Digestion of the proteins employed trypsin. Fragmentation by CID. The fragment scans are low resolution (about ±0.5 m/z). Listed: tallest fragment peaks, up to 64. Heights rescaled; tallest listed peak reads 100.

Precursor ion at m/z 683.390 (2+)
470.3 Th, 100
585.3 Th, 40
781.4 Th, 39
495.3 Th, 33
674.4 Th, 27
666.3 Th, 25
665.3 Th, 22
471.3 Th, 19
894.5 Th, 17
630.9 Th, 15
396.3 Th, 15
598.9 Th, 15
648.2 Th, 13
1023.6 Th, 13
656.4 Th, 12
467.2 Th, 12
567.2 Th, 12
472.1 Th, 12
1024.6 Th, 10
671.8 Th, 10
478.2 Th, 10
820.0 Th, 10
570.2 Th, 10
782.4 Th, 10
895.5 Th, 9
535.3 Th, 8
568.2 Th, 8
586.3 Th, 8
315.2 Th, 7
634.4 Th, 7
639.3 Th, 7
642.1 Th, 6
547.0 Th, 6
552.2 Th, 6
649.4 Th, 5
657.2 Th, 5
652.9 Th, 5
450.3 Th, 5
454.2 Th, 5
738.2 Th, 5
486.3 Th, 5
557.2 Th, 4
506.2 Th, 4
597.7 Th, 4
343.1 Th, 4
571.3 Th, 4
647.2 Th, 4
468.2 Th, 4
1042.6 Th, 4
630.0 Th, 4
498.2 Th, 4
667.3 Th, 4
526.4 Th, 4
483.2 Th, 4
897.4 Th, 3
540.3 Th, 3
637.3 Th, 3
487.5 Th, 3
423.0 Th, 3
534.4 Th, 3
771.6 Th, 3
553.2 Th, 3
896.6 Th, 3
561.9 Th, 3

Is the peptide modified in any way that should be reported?
Negative.

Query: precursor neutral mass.
Neutral mass = 2 × (m/z − 1.00728) = 1364.765 Da.

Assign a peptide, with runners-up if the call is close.
VSGVEIVPDPVVR
Conf.: 0.99

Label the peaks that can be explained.
a4 (315.2), b4 (343.1), b5-H2O (454.2), y4 (470.3), y4 13C (471.3), y10^2 (561.9), b6-H2O or y5-H2O (567.2), y5 or b6 (585.3), a7 (656.4), y6-NH3 (665.3), b7-H2O (666.3), b7-H2O 13C (667.3), precursor-H2O^2 (674.4), y7 (781.4), y7 13C (782.4), y8 (894.5), y8 13C (895.5), y9 (1023.6), y9 13C (1024.6)

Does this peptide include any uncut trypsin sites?
None.

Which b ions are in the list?
b4.